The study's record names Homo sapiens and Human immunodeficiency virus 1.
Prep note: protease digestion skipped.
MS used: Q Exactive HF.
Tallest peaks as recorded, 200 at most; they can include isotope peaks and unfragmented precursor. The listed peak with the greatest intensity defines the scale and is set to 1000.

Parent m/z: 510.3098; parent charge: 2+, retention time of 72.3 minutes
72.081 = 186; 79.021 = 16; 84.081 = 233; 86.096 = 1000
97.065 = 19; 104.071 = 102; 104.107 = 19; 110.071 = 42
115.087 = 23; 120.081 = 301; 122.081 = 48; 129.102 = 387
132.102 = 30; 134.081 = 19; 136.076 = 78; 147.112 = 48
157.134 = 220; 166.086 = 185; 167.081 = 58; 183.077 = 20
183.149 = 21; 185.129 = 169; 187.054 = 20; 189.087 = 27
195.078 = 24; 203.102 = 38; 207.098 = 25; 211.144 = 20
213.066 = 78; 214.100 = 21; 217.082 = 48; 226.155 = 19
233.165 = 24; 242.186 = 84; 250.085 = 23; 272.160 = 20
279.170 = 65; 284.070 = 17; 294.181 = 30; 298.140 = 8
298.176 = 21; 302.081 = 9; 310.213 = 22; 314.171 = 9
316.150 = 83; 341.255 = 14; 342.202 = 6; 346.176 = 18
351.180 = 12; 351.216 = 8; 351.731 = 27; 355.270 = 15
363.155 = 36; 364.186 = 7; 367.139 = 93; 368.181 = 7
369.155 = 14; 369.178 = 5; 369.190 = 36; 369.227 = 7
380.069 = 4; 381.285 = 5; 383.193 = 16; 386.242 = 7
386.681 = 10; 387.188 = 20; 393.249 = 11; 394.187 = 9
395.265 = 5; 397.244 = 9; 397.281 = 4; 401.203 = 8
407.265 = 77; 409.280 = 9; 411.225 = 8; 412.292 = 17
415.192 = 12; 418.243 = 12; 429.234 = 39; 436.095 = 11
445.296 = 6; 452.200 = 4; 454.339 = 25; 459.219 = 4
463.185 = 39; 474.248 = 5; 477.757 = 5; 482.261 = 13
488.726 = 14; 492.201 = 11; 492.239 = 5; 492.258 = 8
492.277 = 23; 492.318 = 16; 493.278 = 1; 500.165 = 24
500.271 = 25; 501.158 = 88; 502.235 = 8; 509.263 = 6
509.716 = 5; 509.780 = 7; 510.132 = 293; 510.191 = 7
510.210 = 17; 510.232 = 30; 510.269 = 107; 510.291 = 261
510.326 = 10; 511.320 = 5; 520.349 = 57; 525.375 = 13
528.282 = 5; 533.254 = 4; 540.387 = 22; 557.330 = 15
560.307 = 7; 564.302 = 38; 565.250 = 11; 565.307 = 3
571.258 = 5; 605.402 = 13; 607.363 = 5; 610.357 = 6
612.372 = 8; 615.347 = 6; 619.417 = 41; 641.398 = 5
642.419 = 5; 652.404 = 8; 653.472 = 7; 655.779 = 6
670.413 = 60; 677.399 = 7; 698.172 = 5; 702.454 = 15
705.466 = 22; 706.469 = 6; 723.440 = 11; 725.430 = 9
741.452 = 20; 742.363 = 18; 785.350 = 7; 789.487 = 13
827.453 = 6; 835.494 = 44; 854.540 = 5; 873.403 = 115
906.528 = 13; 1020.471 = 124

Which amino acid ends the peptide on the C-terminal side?
Phenylalanine [F].

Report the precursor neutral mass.
Computed: 1018.605 Da. Method: (m/z − 1.00728) × 2.

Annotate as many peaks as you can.
86.096 [imm L/I], 120.081 [imm F], 84.081 [imm K-NH3], 157.134 [a2], 72.081 [imm V], 166.086 [y1], 185.129 [b2], 242.186 [int. LK], 316.150 [int. SEV], 407.265 [y3], 279.170 [y2], 520.349 [y4], 217.082 [int. SE], 835.494 [y7], 619.417 [y5], 429.234 [int. SEVL], 189.087 [int. SE-CO], 500.271 [b5], 454.339 [int. VLKL], 310.213 [y5++], 387.188 [int. ASEV], 741.452 [b7], 272.160 [b3], 383.193 [b4-H2O], 355.270 [int. LKL], 341.255 [int. VLK], 482.261 [b5-H2O], 906.528 [y8], 723.440 [b7-H2O], 401.203 [b4], 298.140 [int. SEV-H2O], 342.202 [int. EVL], 854.540 [b8]

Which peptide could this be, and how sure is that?
* IASEVLKLF (99%)